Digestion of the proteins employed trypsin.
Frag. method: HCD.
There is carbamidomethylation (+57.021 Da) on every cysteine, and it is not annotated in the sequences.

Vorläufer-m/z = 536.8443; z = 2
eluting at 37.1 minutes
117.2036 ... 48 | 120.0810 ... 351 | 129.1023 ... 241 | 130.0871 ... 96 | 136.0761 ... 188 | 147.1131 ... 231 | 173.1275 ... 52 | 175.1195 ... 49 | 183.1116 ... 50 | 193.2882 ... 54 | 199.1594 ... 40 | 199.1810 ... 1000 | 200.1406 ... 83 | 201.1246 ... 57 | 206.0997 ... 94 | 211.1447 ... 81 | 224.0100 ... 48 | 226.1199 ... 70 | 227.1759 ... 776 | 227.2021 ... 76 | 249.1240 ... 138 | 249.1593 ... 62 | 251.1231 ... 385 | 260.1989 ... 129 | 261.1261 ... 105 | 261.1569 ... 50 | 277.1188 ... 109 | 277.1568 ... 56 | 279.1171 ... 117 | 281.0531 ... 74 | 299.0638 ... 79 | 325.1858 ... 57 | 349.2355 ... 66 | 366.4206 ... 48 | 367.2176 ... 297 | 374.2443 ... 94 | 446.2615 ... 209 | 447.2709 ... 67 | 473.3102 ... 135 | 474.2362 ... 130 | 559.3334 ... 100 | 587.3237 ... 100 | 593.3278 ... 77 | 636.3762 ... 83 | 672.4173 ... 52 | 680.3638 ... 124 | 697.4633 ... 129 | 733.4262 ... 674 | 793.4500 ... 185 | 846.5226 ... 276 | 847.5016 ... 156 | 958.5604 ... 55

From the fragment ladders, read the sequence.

The precursor ion (m/z 536.8443, charge 2+) has a neutral mass of 1071.674 Da.

y-ion series, C-terminus onward, starting at 19.018 (water plus a proton):
y1 147.1131: +128.0953 = K
y2 260.1989: +113.0858 = L/I
y3 374.2443: +114.0454 = N
y4 473.3102: +99.0659 = V
y5 636.3762: +163.0660 = Y
y6 733.4262: +97.0500 = P
y7 846.5226: +113.0964 = L/I
From the last y ion up to MH+: 226.16 = perhaps L/I + L/I

These singly charged ions give only part of the sequence: (226.16 Da)LPYVNLK. Any L could be I.

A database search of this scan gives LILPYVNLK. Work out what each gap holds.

- LI: calculated 226.168, observed 226.16
Calculated mass 1071.669 Da; observed 1071.674 Da.

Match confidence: 99%
Marked peaks: [(199.1810, "a2"), (227.1759, "b2"), (733.4262, "y6"), (367.2176, "y6 2+"), (846.5226, "y7"), (129.1023, "y1-H2O"), (147.1131, "y1"), (136.0761, "Imm-Y"), (473.3102, "y4"), (474.2362, "int PYVN"), (260.1989, "y2"), (261.1261, "int PY"), (587.3237, "int PYVNL"), (130.0871, "y1-NH3"), (374.2443, "y3"), (636.3762, "y5"), (211.1447, "int LP")]